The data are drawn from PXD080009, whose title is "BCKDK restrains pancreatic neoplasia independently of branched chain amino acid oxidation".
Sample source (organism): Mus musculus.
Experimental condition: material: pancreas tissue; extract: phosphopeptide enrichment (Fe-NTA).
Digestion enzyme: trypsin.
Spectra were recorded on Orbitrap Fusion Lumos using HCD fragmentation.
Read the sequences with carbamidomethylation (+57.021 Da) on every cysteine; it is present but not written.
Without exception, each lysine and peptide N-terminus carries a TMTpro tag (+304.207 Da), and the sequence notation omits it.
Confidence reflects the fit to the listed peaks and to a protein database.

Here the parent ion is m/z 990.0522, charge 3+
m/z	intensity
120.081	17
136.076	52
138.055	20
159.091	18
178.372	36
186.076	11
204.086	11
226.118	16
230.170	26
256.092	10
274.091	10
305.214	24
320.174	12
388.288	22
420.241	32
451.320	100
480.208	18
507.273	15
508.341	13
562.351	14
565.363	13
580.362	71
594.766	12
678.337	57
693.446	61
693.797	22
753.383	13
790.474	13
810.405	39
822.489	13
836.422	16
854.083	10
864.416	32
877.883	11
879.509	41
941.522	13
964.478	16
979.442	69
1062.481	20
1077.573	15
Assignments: y1 = 451.32, y2 = 580.36, y3 = 693.45, y4 = 822.49, y5 = 879.51, b1 = 420.24, b2 = 507.27, b4 = 678.34, b5 = 864.42, b6 = 979.44, y2-H2O = 562.35, y7-H3PO4 = 1077.57, b7-H3PO4 = 1062.48, a5 = 836.42, Imm-W = 159.09, whole tag = 305.21
What it could be: {"DSGNWDT[Phospho]S[Phospho]GS[Phospho]ELS[Phospho]EGELEK": "95%"}
Mass error: -1.7 ppm | Bonds covered: 10 of 18 | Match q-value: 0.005 | Protein match: Pre-mRNA-processing factor 40 homolog A (Prpf40a, Q9R1C7) | Order not fixed by the main ion series: G3-N4, T7-E14